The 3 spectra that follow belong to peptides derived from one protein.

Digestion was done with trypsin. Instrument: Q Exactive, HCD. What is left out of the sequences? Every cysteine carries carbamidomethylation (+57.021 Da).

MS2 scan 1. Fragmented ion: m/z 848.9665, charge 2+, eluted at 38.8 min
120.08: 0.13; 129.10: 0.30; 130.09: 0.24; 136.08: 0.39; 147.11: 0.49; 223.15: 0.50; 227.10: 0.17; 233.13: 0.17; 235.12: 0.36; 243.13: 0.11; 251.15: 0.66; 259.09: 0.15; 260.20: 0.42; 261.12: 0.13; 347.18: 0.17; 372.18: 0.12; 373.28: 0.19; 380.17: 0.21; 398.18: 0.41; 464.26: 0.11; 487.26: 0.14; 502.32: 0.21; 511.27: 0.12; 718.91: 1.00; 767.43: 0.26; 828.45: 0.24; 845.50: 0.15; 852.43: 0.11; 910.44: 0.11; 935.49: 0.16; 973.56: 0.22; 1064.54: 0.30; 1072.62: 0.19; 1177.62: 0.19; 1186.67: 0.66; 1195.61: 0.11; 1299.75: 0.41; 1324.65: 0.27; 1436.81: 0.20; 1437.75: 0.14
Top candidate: YPHLNVQTLEELLK, probability 0.99
Labelled peaks: 147.11: y1; 260.20: y2; 373.28: y3; 502.32: y4; 845.50: y7; 973.56: y8; 1072.62: y9; 1186.67: y10; 1299.75: y11; 1436.81: y12; 718.91: y12^2; 767.43: y13^2; 261.12: b2; 398.18: b3; 511.27: b4; 852.43: b7; 1195.61: b10; 1324.65: b11; 129.10: y1-H2O; 130.09: y1-NH3; 380.17: b3-H2O; 233.13: a2; 223.15: internal-HL-CO; 235.12: internal-PH; 243.13: internal-LE; 251.15: internal-HL; 259.09: internal-EE; 372.18: internal-LEE; 464.26: internal-HLNV; 136.08: immonium Y

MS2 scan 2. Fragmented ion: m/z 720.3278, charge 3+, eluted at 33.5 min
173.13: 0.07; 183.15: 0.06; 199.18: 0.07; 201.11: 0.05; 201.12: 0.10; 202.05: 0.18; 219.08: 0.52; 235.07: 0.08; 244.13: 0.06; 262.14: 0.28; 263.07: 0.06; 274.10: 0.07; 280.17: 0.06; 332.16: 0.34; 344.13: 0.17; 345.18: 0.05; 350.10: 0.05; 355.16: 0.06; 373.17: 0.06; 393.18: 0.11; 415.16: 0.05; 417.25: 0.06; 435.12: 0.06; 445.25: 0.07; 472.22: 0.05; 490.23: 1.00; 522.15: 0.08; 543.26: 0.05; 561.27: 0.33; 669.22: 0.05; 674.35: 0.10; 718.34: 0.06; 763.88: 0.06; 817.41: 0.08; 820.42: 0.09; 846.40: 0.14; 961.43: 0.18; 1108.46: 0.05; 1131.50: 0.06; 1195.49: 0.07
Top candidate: AM[Oxidation]IITDGVFSM[Oxidation]DGDIAPMDK, probability 0.99
Labelled peaks: 262.14: y2; 393.18: y3; 490.23: y4; 561.27: y5; 674.35: y6; 846.40: y8; 961.43: y9; 1108.46: y10; 1195.49: y11; 219.08: b2; 332.16: b3; 445.25: b4; 718.34: b7; 817.41: b8; 244.13: y2-H2O; 472.22: y4-H2O; 543.26: y5-H2O; 1131.50: y11-CH4SO; 417.25: a4; 235.07: internal-SM[Oxidation]; 263.07: internal-M[Oxidation]D; 274.10: internal-TDG; 344.13: internal-PMD; 350.10: internal-SM[Oxidation]D; 373.17: internal-TDGV; 415.16: internal-APMD; 435.12: internal-M[Oxidation]DGD

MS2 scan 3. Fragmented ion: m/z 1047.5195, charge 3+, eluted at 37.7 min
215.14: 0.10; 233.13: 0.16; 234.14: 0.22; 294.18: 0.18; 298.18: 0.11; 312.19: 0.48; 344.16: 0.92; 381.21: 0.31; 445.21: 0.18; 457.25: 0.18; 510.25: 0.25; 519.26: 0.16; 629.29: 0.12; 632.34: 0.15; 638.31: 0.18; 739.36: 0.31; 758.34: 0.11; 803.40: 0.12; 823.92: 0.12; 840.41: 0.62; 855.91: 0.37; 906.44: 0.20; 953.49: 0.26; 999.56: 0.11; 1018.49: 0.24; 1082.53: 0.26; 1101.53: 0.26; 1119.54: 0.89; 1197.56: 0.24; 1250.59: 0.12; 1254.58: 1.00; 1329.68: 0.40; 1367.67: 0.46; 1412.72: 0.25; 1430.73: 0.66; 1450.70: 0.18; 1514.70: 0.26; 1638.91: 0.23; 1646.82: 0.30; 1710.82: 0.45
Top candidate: KAGFDLGNSQTPITPVM[Oxidation]IGDEITTQEFSK, probability 0.99
Labelled peaks: 234.14: y2; 381.21: y3; 510.25: y4; 638.31: y5; 739.36: y6; 840.41: y7; 953.49: y8; 1082.53: y9; 1197.56: y10; 1254.58: y11; 1367.67: y12; 1514.70: y13; 1710.82: y15; 855.91: y15^2; 906.44: y16^2; 519.26: b5; 632.34: b6; 803.40: b8; 1018.49: b10; 1119.54: b11; 1329.68: b13; 1430.73: b14; 1450.70: y13-CH4SO; 1646.82: y15-CH4SO; 823.92: y15-CH4SO^2; 1101.53: b11-H2O; 1412.72: b14-H2O; 215.14: internal-IT; 294.18: internal-TPI-H2O; 298.18: internal-TPV; 312.19: internal-TPI; 344.16: internal-PVM[Oxidation]; 445.21: internal-TPVM[Oxidation]; 457.25: internal-PVM[Oxidation]I; 629.29: internal-PVM[Oxidation]IGD

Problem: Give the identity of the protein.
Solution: 8-amino-7-oxononanoate synthase (COPRO5265_1289, B5Y9Z4, Coprothermobacter proteolyticus).

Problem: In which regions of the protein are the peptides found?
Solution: YPHLNVQTLEELLK (149-162), AMIITDGVFSMDGDIAPMDK (171-190), KAGFDLGNSQTPITPVMIGDEITTQEFSK (309-337).

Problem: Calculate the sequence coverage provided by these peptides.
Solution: Residue count: 63 covered of 393 total (16%).